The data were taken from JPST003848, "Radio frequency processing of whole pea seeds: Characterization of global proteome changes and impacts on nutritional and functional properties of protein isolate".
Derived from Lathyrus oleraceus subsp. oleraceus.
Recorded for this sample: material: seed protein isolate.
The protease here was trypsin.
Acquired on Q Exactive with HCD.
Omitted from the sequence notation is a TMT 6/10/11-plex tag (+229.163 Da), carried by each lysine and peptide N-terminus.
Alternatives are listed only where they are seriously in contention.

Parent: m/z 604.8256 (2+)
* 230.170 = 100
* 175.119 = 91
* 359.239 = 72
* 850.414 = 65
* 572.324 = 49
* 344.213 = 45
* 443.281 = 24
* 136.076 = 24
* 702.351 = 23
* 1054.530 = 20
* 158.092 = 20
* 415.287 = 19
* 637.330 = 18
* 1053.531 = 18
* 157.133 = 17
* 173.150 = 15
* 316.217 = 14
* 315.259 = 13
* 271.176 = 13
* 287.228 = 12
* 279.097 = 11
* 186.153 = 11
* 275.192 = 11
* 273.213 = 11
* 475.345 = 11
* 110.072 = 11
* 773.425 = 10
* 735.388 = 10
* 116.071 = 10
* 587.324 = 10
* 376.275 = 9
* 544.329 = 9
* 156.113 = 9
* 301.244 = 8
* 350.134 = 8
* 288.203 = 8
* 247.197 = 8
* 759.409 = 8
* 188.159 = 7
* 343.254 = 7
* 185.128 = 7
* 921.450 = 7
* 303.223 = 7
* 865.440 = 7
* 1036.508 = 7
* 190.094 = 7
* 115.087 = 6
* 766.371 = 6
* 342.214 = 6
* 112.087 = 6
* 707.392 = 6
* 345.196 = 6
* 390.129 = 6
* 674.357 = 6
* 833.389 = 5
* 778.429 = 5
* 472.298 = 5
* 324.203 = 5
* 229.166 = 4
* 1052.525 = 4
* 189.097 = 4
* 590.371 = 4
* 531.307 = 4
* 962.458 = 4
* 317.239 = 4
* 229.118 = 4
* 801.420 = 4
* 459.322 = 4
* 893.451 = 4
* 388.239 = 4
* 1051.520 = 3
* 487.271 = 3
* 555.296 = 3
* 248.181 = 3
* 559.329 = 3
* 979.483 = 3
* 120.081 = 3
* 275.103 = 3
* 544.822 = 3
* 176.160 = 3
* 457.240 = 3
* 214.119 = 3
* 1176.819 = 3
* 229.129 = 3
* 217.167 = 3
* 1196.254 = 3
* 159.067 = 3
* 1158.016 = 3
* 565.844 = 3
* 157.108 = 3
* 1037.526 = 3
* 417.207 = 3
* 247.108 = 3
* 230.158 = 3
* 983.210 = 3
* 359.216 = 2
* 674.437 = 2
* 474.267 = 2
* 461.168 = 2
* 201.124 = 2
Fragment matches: [(112.087, "imm(R-NH3)"), (136.076, "imm(Y)"), (157.108, "y1-H2O"), (157.133, "int. AL-CO"), (158.092, "y1-NH3"), (175.119, "y1"), (185.128, "int. AL"), (201.124, "int. VE-CO"), (229.118, "int. VE"), (230.170, "tag ion"), (271.176, "y2-NH3"), (279.097, "int. YD"), (288.203, "y2"), (316.217, "a1"), (342.214, "y3-NH3"), (344.213, "b1"), (350.134, "int. YDA"), (359.239, "y3"), (415.287, "a2"), (443.281, "b2"), (457.240, "y4-NH3"), (474.267, "y4"), (544.329, "a3"), (555.296, "b3-NH3"), (572.324, "b3"), (637.330, "y5"), (707.392, "a4"), (735.388, "b4"), (766.371, "y6"), (833.389, "b5-NH3"), (850.414, "b5"), (865.440, "y7"), (893.451, "a6"), (921.450, "b6")]
First choice: NVEYDALR (0.99)
Modified residues: only the fixed ones | Calculated mass: 1207.6400 Da | Matched intensity: 62% | Species: Pisum sativum | Measured neutral mass: 1207.637 Da | Stretches of unproven order: none